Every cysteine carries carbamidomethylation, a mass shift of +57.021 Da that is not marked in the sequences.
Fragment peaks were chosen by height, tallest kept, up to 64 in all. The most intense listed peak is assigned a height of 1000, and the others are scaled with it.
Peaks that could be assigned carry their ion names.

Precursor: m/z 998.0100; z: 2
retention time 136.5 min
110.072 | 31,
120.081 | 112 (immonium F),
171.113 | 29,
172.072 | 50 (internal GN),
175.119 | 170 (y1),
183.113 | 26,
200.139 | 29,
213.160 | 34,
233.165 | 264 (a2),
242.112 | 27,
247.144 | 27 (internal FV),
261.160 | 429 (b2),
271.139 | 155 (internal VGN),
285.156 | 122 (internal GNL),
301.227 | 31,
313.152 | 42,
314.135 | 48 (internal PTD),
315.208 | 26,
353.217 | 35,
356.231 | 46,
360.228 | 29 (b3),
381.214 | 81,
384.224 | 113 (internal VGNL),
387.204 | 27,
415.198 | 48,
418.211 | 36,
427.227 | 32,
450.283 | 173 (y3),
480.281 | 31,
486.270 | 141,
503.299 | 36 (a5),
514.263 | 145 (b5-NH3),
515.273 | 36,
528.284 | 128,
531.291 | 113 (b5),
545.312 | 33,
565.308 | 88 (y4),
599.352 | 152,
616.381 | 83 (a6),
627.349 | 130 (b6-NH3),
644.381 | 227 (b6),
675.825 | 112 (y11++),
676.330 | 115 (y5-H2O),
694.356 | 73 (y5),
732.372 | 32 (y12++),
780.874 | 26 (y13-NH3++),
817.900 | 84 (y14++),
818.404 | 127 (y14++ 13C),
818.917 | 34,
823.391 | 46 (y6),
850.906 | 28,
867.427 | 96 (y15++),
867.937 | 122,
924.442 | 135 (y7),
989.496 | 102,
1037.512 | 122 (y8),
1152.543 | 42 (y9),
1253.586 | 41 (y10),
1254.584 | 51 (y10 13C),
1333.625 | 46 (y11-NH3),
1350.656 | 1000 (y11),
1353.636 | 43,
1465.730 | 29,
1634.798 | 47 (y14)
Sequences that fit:
1. LFVGNLPTDITEEDFKR picked at isotope +1 - 0.90
Modifications: none | Chemical formula: C90H140N22O29 | Intensity explained: 76% | Bonds covered: 13 of 16 | Protein match: Paraspeckle component 1 (PSPC1, Q8WXF1) | Protein positions: 84-100 | Protein's organism: Homo sapiens | Observed mass: 1994.005 Da (M+1 peak) | Order not fixed by the main ion series: L1-F2, G4-N5, F15-K16

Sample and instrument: The sample was taken from Homo sapiens. Recorded for this sample: material: prostate tissue, formalin-fixed paraffin-embedded; method: Super-SILAC spike-in standard, SAX fractionation, Q Exactive; extract: whole cell protein extract, FASP digest. Cleavage enzyme: trypsin. Precursor fragmentation: HCD.